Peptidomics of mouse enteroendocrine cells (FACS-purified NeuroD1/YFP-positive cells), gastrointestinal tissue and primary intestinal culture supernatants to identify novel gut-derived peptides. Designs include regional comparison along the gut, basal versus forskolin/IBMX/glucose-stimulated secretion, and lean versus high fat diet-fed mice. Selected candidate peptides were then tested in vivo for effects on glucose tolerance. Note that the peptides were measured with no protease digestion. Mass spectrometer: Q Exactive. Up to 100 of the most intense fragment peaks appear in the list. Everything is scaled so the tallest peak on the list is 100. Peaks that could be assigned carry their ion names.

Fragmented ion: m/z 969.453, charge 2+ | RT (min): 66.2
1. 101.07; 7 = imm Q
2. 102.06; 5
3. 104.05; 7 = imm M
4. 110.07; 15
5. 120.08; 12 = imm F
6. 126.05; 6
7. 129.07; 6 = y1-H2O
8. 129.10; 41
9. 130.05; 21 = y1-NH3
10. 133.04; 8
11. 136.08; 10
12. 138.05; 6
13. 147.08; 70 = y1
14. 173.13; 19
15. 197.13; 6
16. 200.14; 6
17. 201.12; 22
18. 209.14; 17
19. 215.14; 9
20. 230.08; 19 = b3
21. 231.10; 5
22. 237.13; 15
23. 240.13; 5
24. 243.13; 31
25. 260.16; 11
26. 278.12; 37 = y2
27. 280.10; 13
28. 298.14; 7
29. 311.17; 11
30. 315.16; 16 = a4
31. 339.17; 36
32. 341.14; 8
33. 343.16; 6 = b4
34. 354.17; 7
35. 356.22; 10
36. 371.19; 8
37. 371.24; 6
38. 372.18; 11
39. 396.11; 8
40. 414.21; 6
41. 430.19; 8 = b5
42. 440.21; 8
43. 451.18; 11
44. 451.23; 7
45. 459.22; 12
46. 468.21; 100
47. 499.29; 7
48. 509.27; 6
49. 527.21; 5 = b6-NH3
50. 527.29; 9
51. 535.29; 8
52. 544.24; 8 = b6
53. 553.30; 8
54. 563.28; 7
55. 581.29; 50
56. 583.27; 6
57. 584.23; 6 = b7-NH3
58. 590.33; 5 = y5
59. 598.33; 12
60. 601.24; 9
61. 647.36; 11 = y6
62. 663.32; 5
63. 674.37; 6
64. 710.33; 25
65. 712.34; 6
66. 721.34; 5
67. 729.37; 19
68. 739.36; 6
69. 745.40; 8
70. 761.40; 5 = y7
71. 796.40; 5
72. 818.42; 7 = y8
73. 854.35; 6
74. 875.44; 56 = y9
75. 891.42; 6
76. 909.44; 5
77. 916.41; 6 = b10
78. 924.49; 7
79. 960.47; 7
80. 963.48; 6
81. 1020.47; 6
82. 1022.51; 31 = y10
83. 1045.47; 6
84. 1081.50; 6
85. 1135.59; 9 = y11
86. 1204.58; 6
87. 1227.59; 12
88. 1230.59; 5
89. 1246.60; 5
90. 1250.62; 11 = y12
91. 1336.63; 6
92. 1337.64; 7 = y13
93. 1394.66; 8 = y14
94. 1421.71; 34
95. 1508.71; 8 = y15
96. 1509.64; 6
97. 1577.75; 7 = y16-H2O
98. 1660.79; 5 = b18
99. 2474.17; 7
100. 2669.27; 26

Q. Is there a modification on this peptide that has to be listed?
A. No, none.

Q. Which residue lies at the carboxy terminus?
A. Residue: glutamine (Q).

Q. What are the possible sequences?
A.
#1 GGDLSNGSDLFGGNGKLAMQ (very high)

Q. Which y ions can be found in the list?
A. y1, y2, y5, y6, y7, y8, y9, y10, y11, y12, y13, y14 and y15.

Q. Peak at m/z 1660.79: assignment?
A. What appears at m/z 1660.79 is b18, namely the first 18 residues (GGDLSNGSDLFGGNGKLA), charge 1+.